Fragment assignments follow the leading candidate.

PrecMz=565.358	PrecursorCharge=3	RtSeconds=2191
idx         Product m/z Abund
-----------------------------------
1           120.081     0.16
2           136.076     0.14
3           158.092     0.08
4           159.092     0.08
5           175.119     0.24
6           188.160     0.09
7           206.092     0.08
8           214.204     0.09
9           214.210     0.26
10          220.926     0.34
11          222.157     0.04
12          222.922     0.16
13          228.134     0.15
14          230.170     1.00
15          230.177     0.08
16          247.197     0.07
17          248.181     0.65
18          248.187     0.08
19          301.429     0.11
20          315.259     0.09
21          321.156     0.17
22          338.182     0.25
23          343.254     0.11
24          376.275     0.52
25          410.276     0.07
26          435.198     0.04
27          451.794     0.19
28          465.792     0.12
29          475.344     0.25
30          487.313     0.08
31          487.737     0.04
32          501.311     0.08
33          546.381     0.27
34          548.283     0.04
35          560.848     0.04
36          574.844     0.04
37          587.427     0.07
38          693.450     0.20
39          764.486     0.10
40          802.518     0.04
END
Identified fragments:
  120.081 immonium F
  230.170 tag ion
  376.275 y1
  465.792 b4^2
  475.344 y2
  501.311 b5^2
  546.381 y3
  574.844 b6^2
  587.427 b1
  693.450 y4
  764.486 y5
  802.518 b3
Leading candidate: (tmt)-K(tmt)TNQAFAVK(tmt)
Certainty: 0.99
Molecular formula: C69[13C]12H135N16[15N]3O19 | Theoretical neutral mass: 1693.0495 Da | Share of listed intensity explained: 43% | Protein match: Ribosomal protein S6 kinase alpha-5 (Rps6ka5, Q8C050) | Organism: Mus musculus | Observed mass: 1693.052 Da

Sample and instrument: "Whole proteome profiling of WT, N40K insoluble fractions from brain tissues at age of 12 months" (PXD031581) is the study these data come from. Source species: Mus musculus. Experimental condition: run type: fraction series; material: hippocampus; time: 12 months of age; extract: RIPA-insoluble fraction (8 M urea, 2% SDS); tmt mix: wild type and N40K transgenic; fraction: 30. The enzyme used for digestion was trypsin. How were the spectra acquired? On Q Exactive HF, using HCD.